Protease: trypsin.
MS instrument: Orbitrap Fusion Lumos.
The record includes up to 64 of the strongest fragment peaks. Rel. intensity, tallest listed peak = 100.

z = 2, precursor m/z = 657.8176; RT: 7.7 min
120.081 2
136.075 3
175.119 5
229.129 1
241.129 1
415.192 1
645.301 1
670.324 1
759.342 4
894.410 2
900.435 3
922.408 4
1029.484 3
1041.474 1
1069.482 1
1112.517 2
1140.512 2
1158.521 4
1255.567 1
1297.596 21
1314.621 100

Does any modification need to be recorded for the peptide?
No modifications to list.

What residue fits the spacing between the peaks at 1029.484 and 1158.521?
The spacing of 129.037 matches glutamate (E), whose residue mass is 129.043.

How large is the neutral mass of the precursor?
That works out to 1313.621 Da: (m/z − 1.00728) × 2.

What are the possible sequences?
REEMVNYFAR
Conf.: near certain, 99%

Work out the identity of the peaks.
175.119 → y1
670.324 → y5
900.435 → y7
1029.484 → y8
1158.521 → y9
415.192 → b3
645.301 → b5
759.342 → b6
922.408 → b7
1069.482 → b8
1140.512 → b9
229.129 → y2-NH3
894.410 → a7
1041.474 → a8
1112.517 → a9
1314.621 → precursor
120.081 → imm F
136.075 → imm Y

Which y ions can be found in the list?
y1, y5, y7, y8 and y9.

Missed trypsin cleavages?
The sequence shows 1: after R1.

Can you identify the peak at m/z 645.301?
At m/z 645.301: b5, corresponding to the first 5 residues (REEMV), charge 1+.

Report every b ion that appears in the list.
b3, b5, b6, b7, b8 and b9.